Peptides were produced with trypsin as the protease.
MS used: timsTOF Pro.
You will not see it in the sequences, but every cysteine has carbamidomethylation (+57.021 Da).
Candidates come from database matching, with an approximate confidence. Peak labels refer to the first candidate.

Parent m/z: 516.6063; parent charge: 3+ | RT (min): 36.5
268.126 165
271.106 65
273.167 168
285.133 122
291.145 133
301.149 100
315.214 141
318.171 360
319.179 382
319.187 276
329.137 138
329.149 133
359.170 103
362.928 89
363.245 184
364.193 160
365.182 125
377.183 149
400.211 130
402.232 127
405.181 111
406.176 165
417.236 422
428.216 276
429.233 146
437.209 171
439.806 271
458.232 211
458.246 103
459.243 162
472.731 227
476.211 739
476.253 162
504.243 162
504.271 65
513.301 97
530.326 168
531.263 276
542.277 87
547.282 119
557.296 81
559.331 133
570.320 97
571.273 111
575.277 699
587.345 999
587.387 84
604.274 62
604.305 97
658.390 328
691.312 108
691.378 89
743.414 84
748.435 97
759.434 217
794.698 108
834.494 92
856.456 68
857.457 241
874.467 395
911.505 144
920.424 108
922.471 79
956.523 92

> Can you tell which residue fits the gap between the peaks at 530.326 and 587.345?
The gap comes to 57.019. The residue that fits is glycine (G), residue mass 57.021.

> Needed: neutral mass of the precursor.
The value is 1546.797 Da, the product of (m/z − 1.00728) and 3.

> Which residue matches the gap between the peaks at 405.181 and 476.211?
The residue mass of alanine (A) is 71.037, which matches the gap of 71.030.

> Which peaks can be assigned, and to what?
530.33 -> y(5) | 587.35 -> y(6) +G | 658.39 -> y(7) +A | 759.43 -> y(8) +T | 874.47 -> y(9) +D | 405.18 -> b(4) | 476.21 -> b(5) +A | 575.28 -> b(6) +V | 301.15 -> y(3)-NH3 | 400.21 -> y(4)-NH3 | 513.30 -> y(5)-NH3 | 570.32 -> y(6)-NH3 | 856.46 -> y(9)-H2O | 956.52 -> y(10)-NH3 | 377.18 -> a(4) | 547.28 -> a(6)

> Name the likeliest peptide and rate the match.
* FAADAVVDTAGIVNGK | 99%

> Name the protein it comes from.
TonB-dependent outer membrane receptor ChvT (chvT, A0A0H3CCA6), residues 538 to 553.

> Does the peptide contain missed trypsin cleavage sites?
It has none.

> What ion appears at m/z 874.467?
That's y(9) at m/z 874.467, in other words the last 9 residues (DTAGIVNGK), charge 1+.